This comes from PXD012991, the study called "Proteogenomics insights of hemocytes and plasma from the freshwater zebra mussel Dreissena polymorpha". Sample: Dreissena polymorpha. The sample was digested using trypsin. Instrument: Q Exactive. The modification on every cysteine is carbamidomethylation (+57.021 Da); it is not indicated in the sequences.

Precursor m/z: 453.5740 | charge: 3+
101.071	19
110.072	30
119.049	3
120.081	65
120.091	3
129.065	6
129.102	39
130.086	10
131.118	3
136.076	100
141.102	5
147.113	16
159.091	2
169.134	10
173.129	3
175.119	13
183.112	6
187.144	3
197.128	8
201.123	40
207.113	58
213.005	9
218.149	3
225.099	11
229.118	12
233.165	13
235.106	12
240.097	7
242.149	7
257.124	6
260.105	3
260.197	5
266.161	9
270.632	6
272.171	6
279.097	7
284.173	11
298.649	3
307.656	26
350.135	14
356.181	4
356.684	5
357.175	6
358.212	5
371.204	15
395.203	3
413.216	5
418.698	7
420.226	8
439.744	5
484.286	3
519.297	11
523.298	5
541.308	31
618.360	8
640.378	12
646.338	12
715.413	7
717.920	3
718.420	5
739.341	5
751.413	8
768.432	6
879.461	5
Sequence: AYDLQQVGISHK (prob. 99%)
Mods: none
Formula: C60H95N17O19
Theoretical neutral mass: 1357.6990 Da
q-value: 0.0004
Precursor neutral mass: 1357.700 Da
Assigned peaks:
ion	m/z
imm(Q)	101.071
imm(H)	110.072
y1-H2O	129.102
y1-NH3	130.086
imm(Y)	136.076
y1	147.113
int IS-CO	173.129
int IS-H2O	183.112
int IS	201.123
a2	207.113
int SH	225.099
int DL	229.118
b2	235.106
int LQ	242.149
int QQ	257.124
y2-H2O	266.161
int YD	279.097
y2	284.173
b3	350.135
int DLQ	357.175
y3	371.204
int GISH	395.203
int QQVG	413.216
y8-H2O(2+)	439.744
y4	484.286
y5-H2O	523.298
y5	541.308
y6	640.378
y7-NH3	751.413
y7	768.432
y8-NH3	879.461